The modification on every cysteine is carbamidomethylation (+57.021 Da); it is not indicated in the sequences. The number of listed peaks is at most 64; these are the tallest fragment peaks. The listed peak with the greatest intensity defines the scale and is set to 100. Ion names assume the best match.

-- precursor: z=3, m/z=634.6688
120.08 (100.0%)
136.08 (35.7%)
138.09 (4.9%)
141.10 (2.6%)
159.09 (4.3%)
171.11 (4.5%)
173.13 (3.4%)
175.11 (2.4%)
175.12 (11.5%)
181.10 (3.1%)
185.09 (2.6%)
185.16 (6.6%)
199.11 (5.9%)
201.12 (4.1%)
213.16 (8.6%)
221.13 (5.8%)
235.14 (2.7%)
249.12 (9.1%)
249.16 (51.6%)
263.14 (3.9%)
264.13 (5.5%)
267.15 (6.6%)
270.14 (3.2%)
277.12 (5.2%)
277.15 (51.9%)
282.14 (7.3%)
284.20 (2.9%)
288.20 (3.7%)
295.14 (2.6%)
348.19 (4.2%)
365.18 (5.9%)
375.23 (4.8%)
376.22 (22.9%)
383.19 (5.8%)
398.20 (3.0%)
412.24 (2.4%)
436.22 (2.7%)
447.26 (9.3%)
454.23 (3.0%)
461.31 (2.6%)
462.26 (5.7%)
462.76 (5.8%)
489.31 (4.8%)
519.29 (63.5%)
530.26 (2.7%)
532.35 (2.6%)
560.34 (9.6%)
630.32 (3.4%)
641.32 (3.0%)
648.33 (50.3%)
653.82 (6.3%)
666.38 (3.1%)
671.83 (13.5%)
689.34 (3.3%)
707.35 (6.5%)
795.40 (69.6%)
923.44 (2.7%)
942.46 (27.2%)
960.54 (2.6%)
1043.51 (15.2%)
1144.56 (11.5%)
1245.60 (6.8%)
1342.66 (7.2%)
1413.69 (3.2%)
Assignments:
175.12,y1
288.20,y2
375.23,y3
462.26,y4
519.29,y5
648.33,y6
795.40,y7
398.20,y7++
942.46,y8
1043.51,y9
1144.56,y10
1245.60,y11
1342.66,y12
671.83,y12++
1413.69,y13
707.35,y13++
277.15,b2
376.22,b3
489.31,b4
560.34,b5
960.54,b9
630.32,y6-H2O
249.16,a2
461.31,a4
532.35,a5
171.11,PT-CO internal
173.13,SI-CO internal
181.10,PT-H2O internal
185.16,VI-CO internal
199.11,PT internal
201.12,SI internal
213.16,VI internal
221.13,TF-CO internal
235.14,YV-CO internal
249.12,TF internal
263.14,YV internal
267.15,FF-CO internal
270.14,APT internal
277.12,FE internal
284.20,VIA internal
295.14,FF internal
447.26,YVIA internal
120.08,immonium F
136.08,immonium Y
Candidate: LYVIAPTTTFFEGSSIR
P(correct): 99%
Could also be: none close
Precursor error: -4.7 ppm | Cleavages seen: 15 of 16 | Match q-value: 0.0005 | Protein's organism: Nitrososphaera viennensis | Residues whose order the peaks leave open: L1-Y2

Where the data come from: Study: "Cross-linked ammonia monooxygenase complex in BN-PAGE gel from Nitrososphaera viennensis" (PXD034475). The sample material stems from Nitrososphaera viennensis EN76. The protein sample was treated with trypsin for digestion. Mass spectrometer Q Exactive HF, fragmentation HCD.